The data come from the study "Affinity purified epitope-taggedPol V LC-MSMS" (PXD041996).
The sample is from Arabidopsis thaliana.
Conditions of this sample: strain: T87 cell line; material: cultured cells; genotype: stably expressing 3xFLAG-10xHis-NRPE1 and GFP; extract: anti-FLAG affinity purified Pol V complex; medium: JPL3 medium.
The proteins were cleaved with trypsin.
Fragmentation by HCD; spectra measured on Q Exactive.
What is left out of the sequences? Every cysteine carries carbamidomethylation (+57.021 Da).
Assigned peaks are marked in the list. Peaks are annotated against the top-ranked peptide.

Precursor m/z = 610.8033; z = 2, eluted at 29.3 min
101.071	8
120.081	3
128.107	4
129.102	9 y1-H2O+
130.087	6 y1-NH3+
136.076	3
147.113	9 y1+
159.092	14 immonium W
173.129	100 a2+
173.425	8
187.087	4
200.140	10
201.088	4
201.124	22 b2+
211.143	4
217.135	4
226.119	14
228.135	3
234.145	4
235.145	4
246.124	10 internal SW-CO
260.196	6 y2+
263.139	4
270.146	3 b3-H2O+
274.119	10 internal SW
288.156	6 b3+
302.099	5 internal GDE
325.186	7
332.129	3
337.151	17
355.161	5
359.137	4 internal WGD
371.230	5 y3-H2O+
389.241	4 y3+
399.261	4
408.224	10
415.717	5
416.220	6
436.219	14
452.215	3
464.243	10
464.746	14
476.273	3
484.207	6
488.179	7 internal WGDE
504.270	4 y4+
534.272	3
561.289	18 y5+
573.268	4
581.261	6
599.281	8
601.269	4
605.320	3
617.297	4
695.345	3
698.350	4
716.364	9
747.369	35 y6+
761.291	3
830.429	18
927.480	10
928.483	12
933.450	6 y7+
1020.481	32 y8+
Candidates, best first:
1. TVSWWGDEIK [99%]
Mods: none | Molecular formula: C57H81N13O17 | Calculated monoisotopic mass: 1219.5873 Da | Explained intensity: 53% | Measured neutral mass: 1219.592 Da